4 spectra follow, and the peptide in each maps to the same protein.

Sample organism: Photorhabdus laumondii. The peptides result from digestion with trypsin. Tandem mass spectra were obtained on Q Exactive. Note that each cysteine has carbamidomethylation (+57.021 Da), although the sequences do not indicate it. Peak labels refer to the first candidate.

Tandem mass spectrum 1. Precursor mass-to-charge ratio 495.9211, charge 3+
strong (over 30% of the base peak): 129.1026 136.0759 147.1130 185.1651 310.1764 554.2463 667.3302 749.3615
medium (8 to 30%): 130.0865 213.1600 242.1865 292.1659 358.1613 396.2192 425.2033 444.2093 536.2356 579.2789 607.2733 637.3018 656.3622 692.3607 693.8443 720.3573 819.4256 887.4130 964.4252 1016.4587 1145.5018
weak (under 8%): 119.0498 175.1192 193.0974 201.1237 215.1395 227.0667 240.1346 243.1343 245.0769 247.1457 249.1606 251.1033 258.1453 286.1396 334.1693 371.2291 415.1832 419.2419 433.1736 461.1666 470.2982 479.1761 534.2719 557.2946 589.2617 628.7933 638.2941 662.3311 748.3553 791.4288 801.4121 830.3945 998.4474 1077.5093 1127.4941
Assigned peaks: y1 +K (147.1130), y2 +Y (310.1764), y3 +D (425.2033), y4 +E (554.2463), y5 +I (667.3302), y5++ (334.1693), y6 +Y (830.3945), y7 +G (887.4130), y7++ (444.2093), y8 +E (1016.4587), y9 +E (1145.5018), y10++ +K (637.3018), y11++ +L (693.8443), b2 +VL (213.1600), b4 +KE (470.2982), b6 +EG (656.3622), b7 +Y (819.4256), y1-H2O (129.1026), y1-NH3 (130.0865), y2-H2O (292.1659), y4-H2O (536.2356), y8-H2O (998.4474), y9-H2O (1127.4941), y10-NH3++ (628.7933), b7-H2O (801.4121), a2 (185.1651), a7 (791.4288), internal IE-CO (215.1395), internal ED-H2O (227.0667), internal KE-H2O (240.1346), internal LK (242.1865), internal IE (243.1343), internal ED (245.0769), internal KE (258.1453), internal IED (358.1613), internal LKE (371.2291), internal EEGY (479.1761), imm(Y) (136.0759)
Proposed peptide: VLKEEGYIEDYK - high

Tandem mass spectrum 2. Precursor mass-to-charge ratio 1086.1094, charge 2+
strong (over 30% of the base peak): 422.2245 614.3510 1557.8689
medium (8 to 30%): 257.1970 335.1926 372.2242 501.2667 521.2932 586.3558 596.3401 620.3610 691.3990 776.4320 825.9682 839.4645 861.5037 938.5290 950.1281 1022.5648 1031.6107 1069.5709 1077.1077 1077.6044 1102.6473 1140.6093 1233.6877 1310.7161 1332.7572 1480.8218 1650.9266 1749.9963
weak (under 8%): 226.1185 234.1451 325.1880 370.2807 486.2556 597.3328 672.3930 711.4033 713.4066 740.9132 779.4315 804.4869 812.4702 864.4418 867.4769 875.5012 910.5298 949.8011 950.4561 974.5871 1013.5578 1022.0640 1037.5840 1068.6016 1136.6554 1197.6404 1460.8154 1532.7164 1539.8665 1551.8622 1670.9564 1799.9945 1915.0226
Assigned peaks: y2 +SK (234.1451), y3 +T (335.1926), y4 +S (422.2245), y5 +V (521.2932), y6 +V (620.3610), y7 +A (691.3990), y8 +I (804.4869), y9 +G (861.5037), y10 +L (974.5871), y11 +G (1031.6107), y12 +A (1102.6473), y13 +M (1233.6877), y14 +V (1332.7572), y15 +Q (1460.8154), y16 +P (1557.8689), y16++ (779.4315), y17 +L (1670.9564), y18 +E (1799.9945), y19 +D (1915.0226), y20++ +K (1022.0640), b2 +KK (257.1970), b3 +D (372.2242), b4 +E (501.2667), b5 +L (614.3510), b6 +P (711.4033), b7 +Q (839.4645), b8 +V (938.5290), b9 +M (1069.5709), b10 +A (1140.6093), b11 +G (1197.6404), b12 +L (1310.7161), b14 +GI (1480.8218), b14++ (740.9132), b15 +A (1551.8622), b15++ (776.4320), b16 +V (1650.9266), b16++ (825.9682), b17 +V (1749.9963), b17++ (875.5012), y16-H2O (1539.8665), y20-NH3++ (1013.5578), b5-H2O (596.3401), a5 (586.3558), a8 (910.5298), prec-H2O++ (1077.1077), prec-NH3++ (1077.6044), internal PQ (226.1185), internal PQV (325.1880), internal KDEL (486.2556), y20++ 13C (1022.5648)
Proposed peptide: KKDELPQVMAGLGIAVVSTSK - high

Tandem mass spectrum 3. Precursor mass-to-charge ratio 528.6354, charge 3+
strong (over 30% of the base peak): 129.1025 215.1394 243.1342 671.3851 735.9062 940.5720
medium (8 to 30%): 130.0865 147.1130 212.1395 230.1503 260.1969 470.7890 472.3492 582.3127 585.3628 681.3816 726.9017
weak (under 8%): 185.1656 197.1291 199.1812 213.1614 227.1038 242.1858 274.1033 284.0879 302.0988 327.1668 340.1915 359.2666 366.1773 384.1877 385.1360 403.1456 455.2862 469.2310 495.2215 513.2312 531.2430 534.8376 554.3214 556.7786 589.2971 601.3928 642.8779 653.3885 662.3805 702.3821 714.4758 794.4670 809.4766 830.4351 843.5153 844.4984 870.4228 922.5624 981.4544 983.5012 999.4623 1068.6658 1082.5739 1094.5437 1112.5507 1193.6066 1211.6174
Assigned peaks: y1 +K (147.1130), y2 +L (260.1969), y3 +V (359.2666), y4 +L (472.3492), y5 +E (601.3928), y6 +L (714.4758), y7 +E (843.5153), y8 +P (940.5720), y8++ (470.7890), y9 +K (1068.6658), y9++ (534.8376), y10++ +T (585.3628), y11++ +D (642.8779), y12++ +G (671.3851), y13++ +E (735.9062), b2 +IE (243.1342), b8 (870.4228), b9 +L (983.5012), b10 +E (1112.5507), b10++ (556.7786), y1-H2O (129.1025), y1-NH3 (130.0865), y2-H2O (242.1858), y8-H2O (922.5624), y12-H2O++ (662.3805), y13-H2O++ (726.9017), b10-H2O (1094.5437), a2 (215.1394), internal LV-CO (185.1656), internal TK-H2O (212.1395), internal LV (213.1614), internal PE (227.1038), internal TK (230.1503), internal GDT (274.1033), internal EGD-H2O (284.0879), internal EGD (302.0988), internal PEL (340.1915), internal EGDT (403.1456), internal LELV (455.2862), internal PELE (469.2310), internal PELEL (582.3127), internal PELELV (681.3816)
Proposed peptide: IEGDTKPELELVLK - high

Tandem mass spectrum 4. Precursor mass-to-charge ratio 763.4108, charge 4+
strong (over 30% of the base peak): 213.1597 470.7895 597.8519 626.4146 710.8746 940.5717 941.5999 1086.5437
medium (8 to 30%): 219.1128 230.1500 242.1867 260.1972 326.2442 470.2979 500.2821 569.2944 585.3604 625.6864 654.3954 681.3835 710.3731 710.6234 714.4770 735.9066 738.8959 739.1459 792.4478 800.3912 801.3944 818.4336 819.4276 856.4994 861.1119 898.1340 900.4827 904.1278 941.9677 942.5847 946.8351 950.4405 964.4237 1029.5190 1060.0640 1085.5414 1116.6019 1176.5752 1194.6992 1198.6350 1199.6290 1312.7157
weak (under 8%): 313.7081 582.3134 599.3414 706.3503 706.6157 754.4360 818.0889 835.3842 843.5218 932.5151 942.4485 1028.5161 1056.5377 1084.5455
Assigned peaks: y2 +LK (260.1972), y6 (714.4770), y7 +E (843.5218), y8 +P (940.5717), y8++ (470.7895), y10++ +TK (585.3604), y13++ +EGD (735.9066), y14++ +I (792.4478), y15++ +K (856.4994), y16+++ +Y (625.6864), y18++ +ED (1060.0640), y19++ +I (1116.6019), y22+++ +EGY (861.1119), y23+++ +E (904.1278), y24+++ +K (946.8351), y24++++ (710.3731), b2 +VL (213.1597), b4 +KE (470.2979), b5 +E (599.3414), b7 +GY (819.4276), b8 +I (932.5151), b10 +ED (1176.5752), b23+++ (898.1340), y2-H2O (242.1867), b5-NH3 (582.3134), internal TK (230.1500), internal PELELV (681.3835), y24++++ 13C (710.6234), y24++++ 13C2 (710.8746)
Proposed peptide: VLKEEGYIEDYKIEGDTKPELELVLK - high
Likely interfering peptide: VILIGNLGQDPEVR [z=2] - b3 (326.2442), y4 (500.2821), y7 (800.3912), y10 (1084.5455)

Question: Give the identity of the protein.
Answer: Small ribosomal subunit protein uS8 (rpsH, Q7MYG5).

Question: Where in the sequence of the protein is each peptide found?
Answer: VLKEEGYIEDYK (39-50), VLKEEGYIEDYKIEGDTKPELELVLK (39-64), IEGDTKPELELVLK (51-64), KKDELPQVMAGLGIAVVSTSK (88-108).

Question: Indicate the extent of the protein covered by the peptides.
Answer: Residues covered: 47; residues in the protein: 130; coverage: 36%.